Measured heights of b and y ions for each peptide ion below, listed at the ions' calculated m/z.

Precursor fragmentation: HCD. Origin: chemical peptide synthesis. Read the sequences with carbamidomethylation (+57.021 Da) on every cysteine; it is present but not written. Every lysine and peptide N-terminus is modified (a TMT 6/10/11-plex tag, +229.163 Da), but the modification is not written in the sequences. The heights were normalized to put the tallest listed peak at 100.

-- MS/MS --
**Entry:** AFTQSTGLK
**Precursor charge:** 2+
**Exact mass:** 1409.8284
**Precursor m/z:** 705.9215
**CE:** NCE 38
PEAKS
301.207 [100%] "b1"
376.276 [94%] "y1"
448.276 [60%] "b2"
489.360 [19%] "y2"
546.381 [50%] "y3"
549.323 [36%] "b3"
647.429 [38%] "y4"
677.382 [38%] "b4"
734.461 [50%] "y5"
764.414 [22%] "b5"
862.520 [22%] "y6"
865.462 [15%] "b6"
922.483 [21%] "b7"
963.567 [29%] "y7"
1035.567 [16%] "b8"
1110.636 [27%] "y8"

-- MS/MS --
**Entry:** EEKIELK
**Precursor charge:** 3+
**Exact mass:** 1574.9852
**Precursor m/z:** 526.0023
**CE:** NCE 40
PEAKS
359.213 [28%] "b1"
376.276 [100%] "y1"
423.260 [21%] "b3++"
479.802 [11%] "b4++"
488.255 [25%] "b2"
489.360 [49%] "y2"
544.324 [52%] "b5++"
544.876 [11%] "y5++"
600.866 [14%] "b6++"
609.397 [22%] "y6++"
618.402 [37%] "y3"
731.486 [25%] "y4"
845.513 [8%] "b3"
1087.640 [8%] "b5"

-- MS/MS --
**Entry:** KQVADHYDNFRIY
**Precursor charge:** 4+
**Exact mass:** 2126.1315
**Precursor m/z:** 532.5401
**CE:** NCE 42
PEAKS
182.081 [5%] "y1"
294.218 [3%] "b1++"
295.165 [1%] "y2"
358.247 [11%] "b2++"
379.898 [5%] "b6+++"
407.781 [10%] "b3++"
443.300 [11%] "b4++"
451.266 [3%] "y3"
472.594 [4%] "b8+++"
500.813 [100%] "b5++"
510.609 [2%] "b9+++"
569.343 [8%] "b6++"
587.428 [2%] "b1"
598.335 [4%] "y4"
708.388 [1%] "b8++"
712.378 [14%] "y5"
827.405 [15%] "y6"
990.468 [6%] "y7"
1000.619 [2%] "b5"